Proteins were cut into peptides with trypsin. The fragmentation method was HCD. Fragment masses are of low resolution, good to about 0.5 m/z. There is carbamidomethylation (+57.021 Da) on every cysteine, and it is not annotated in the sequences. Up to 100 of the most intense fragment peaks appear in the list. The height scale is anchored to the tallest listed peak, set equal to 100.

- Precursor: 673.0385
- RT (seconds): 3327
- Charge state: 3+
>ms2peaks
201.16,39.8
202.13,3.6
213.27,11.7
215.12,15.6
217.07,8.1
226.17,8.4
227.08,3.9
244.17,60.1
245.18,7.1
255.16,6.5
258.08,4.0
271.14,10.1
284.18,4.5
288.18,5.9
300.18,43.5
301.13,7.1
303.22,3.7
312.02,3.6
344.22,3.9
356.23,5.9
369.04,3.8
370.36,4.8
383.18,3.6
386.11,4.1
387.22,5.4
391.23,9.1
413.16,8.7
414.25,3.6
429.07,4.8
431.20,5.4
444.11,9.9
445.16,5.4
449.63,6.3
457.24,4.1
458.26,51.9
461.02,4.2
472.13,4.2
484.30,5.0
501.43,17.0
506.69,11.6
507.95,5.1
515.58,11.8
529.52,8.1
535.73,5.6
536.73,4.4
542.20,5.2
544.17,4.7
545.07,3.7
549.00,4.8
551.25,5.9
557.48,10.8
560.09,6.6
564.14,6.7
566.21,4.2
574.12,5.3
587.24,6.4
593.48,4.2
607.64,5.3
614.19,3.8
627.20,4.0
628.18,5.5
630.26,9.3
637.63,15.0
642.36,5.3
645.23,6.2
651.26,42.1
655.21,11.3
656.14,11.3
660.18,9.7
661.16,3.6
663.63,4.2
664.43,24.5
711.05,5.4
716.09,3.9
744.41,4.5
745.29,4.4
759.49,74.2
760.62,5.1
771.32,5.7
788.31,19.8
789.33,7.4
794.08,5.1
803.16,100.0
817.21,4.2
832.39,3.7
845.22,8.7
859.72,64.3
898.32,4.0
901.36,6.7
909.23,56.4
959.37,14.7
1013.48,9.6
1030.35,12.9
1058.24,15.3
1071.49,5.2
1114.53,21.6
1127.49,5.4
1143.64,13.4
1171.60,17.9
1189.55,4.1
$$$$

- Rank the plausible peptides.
    SIVISPFGEVRPCALFPK (prob. 99%)

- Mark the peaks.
  201.16 is b2; 226.17 is y2-H2O; 244.17 is y2; 300.18 is b3; 391.23 is y3; 413.16 is b4; 515.58 is b10(2+); 557.48 is y5-H2O; 593.48 is b11(2+); 637.63 is y11(2+); 711.05 is y12(2+); 744.41 is b7; 759.49 is y13(2+); 803.16 is y14(2+); 832.39 is y7; 859.72 is y15(2+); 909.23 is y16(2+)

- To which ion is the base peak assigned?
  m/z 803.16 is assigned as y14(2+), that is, the last 14 residues (SPFGEVRPCALFPK), charge 2+.

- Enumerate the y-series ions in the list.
  y2, y3, y7, y11, y12, y13, y14, y15 and y16.

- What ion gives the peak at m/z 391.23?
  m/z 391.23 is identified as y3, representing the last 3 residues (FPK), charge 1+.

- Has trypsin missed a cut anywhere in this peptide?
  Zero.